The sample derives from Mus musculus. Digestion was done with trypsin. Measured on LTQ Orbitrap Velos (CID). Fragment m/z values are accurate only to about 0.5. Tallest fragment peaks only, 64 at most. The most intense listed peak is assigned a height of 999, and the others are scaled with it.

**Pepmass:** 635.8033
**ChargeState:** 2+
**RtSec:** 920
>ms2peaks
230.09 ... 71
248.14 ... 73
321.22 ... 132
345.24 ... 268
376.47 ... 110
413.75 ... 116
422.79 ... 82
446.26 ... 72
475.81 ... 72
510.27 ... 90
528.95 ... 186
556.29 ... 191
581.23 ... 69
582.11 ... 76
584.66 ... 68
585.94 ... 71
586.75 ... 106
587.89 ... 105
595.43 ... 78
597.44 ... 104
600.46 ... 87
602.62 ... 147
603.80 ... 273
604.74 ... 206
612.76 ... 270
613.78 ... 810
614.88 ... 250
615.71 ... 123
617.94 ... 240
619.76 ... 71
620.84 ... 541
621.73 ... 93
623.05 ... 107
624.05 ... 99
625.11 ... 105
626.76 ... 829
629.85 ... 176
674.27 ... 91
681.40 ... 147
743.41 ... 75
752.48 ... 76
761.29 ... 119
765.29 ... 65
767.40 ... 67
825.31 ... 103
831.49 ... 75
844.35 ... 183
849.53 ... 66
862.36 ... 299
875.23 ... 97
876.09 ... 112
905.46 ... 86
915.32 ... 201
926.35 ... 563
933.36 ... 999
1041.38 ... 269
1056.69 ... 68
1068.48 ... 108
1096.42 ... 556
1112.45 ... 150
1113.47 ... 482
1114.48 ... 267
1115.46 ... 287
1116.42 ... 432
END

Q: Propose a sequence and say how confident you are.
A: [+229.1629]-DTC[+125.0477]STAYR
Certainty: almost certain, 99%

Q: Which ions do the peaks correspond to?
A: 345.24: b1, 446.26: b2, 510.27: y4, 626.76: precursor-H2O++, 674.27: b3, 743.41: b4-H2O, 761.29: b4, 825.31: y6, 844.35: b5-H2O, 862.36: b5, 915.32: b6-H2O, 926.35: y7, 933.36: b6, 1068.48: a7, 1096.42: b7

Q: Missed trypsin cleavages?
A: No missed cleavages.